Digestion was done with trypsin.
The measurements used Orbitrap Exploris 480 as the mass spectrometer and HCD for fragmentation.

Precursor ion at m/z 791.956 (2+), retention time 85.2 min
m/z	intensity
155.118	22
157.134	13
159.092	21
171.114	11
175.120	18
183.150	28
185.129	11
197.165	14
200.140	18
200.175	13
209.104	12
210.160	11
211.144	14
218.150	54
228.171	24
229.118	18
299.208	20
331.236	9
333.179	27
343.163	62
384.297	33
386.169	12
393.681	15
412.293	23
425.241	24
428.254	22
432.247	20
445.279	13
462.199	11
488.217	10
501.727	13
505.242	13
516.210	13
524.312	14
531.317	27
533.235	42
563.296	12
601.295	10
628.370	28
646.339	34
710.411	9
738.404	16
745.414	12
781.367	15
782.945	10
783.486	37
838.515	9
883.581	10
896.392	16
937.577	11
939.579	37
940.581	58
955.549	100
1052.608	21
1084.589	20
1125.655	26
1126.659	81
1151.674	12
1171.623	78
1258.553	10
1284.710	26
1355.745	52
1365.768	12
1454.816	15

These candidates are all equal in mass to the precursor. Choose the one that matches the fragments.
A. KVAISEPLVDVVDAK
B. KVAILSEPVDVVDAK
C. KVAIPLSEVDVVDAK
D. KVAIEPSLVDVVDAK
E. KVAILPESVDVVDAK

A, which is KVAISEPLVDVVDAK. Tally of matched b and y ions: 21 for A, 18 for B, 18 for C, 18 for D and 18 for E.

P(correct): 0.99
Assignments: 218.150 y2, 333.179 y3, 432.247 y4, 531.317 y5, 646.339 y6, 745.414 y7, 955.549 y9, 1084.589 y10, 1171.623 y11, 1284.710 y12, 1355.745 y13, 1454.816 y14, 228.171 b2, 299.208 b3, 412.293 b4, 628.370 b6, 838.515 b8, 937.577 b9, 1052.608 b10, 1151.674 b11, 1365.768 b13, 200.140 y2-H2O, 210.160 b2-H2O, 211.144 b2-NH3, 200.175 a2, 384.297 a4, 782.945 precursor-H2O 2+, 157.134 internal AI-CO, 171.114 internal VA, 185.129 internal AI, 425.241 internal PLVD, 524.312 internal PLVDV
Likely co-fragmented peptide: LDNIWGVGGGIRPVK, 2+, precursor 790.95. Ions: 229.118 b2, 343.163 b3, 783.486 y8, 939.579 y10, 1125.655 y11